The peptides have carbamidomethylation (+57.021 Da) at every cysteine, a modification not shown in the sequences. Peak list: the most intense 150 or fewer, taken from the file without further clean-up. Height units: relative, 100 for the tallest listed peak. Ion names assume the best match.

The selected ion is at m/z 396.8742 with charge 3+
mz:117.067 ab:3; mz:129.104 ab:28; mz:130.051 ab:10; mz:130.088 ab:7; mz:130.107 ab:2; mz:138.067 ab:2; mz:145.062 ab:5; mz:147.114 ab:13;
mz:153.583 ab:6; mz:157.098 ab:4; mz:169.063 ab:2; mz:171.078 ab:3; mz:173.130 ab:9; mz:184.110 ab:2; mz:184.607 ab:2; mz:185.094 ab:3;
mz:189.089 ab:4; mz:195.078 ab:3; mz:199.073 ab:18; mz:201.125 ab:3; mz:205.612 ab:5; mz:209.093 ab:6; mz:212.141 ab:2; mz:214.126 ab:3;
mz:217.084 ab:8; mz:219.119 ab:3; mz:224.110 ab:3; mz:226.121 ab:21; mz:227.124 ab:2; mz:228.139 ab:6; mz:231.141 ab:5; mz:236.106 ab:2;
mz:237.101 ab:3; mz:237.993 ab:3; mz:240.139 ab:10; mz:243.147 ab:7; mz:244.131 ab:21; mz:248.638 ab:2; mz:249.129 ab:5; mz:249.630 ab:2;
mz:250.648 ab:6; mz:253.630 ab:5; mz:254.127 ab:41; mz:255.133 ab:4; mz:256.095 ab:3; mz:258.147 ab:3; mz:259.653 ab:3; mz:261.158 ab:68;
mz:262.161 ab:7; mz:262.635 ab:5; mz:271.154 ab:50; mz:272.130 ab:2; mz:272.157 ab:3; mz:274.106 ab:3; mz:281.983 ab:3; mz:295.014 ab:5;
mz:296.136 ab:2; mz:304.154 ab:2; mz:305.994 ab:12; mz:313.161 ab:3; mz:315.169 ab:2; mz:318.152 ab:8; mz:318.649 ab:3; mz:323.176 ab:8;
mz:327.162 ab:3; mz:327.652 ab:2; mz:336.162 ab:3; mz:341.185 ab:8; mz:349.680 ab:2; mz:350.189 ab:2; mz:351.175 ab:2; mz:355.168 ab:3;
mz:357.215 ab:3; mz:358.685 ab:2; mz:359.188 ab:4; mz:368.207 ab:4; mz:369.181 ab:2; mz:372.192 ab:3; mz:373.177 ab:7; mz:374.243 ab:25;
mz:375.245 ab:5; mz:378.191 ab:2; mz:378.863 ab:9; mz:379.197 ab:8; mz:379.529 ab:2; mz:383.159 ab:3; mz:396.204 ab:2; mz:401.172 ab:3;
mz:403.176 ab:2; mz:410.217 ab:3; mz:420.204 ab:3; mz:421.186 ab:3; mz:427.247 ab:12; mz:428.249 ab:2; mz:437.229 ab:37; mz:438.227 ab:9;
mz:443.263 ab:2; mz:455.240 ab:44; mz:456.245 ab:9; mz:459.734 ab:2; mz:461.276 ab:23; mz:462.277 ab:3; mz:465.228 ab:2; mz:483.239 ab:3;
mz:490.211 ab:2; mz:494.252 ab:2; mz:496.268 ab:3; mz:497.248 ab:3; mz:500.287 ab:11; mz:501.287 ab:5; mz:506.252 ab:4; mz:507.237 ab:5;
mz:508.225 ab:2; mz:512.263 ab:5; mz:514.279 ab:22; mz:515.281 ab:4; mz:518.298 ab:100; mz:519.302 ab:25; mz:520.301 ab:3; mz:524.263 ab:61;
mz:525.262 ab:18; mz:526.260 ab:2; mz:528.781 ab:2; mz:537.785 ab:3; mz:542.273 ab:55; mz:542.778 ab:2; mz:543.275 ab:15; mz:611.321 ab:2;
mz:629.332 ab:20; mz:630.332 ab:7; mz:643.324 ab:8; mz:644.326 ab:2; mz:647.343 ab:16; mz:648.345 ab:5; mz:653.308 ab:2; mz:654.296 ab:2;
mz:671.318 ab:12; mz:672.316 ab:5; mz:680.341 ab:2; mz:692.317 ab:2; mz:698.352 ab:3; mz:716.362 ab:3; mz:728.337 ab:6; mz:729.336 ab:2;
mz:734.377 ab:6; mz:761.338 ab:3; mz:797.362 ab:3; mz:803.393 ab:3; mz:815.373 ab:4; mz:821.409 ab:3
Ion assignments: internal GS-CO at 117.067; y1-H2O at 129.104; y1-NH3 at 130.088; y1-H2O+i at 130.107; internal GS at 145.062; y1 at 147.114; internal PS-CO at 157.098; internal SI-CO at 173.130; b3²⁺ at 184.607; internal PS at 185.094; internal SE-CO at 189.089; internal SE-H2O at 199.073; internal SI at 201.125; internal SE at 217.084; b4-H2O²⁺ at 219.119; internal IN at 228.139; y4²⁺ at 231.141; y2-H2O at 243.147; y2-NH3 at 244.131; y5-H2O²⁺ at 250.648; b2-NH3 at 254.127; b2-NH3+i at 255.133; internal SEG-H2O at 256.095; internal GSI at 258.147; y5²⁺ at 259.653; y2 at 261.158; y2+i at 262.161; b5-H2O²⁺ at 262.635; b2 at 271.154; b2+i at 272.157; internal SEG at 274.106; y6-H2O²⁺ at 315.169; b6-NH3²⁺ at 327.652; b6²⁺ at 336.162; y3-NH3 at 357.215; y7-H2O²⁺ at 358.685; b3 at 368.207; internal GSIN at 372.192; y3 at 374.243; y3+i at 375.245; internal PSSE at 401.172; a4 at 427.247; a4+i at 428.249; b4-H2O at 437.229; y4-H2O at 443.263; b4 at 455.240; b4+i at 456.245; y9²⁺ at 459.734; y4 at 461.276; y4+i at 462.277; y5-H2O at 500.287; y5-H2O+i at 501.287; a5 at 514.279; a5+i at 515.281; y5 at 518.298; y5+i at 519.302; y5+2i at 520.301; b5-H2O at 524.263; b5-H2O+i at 525.262; b5-H2O+2i at 526.260; y10-H2O²⁺ at 528.781; y10²⁺ at 537.785; b5 at 542.273; b5+i at 543.275; y6-H2O at 629.332; y6-H2O+i at 630.332; a6 at 643.324; a6+i at 644.326; y6 at 647.343; y6+i at 648.345; b6-H2O at 653.308; b6-NH3 at 654.296; b6 at 671.318; b6+i at 672.316; y7-H2O at 716.362; b7 at 728.337; b7+i at 729.336; y7 at 734.377; b8-H2O at 797.362; y8-H2O at 803.393; b8 at 815.373; y8 at 821.409
Best match: NRPSSEGSINK (99%)
Modified residues: none
Formula: C47H81N17O19
Calculated mass: 1187.5895 Da
Observed mass: 1187.601 Da

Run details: The origin of the sample is Homo sapiens. Cleavage enzyme: trypsin. Acquired with HCD fragmentation.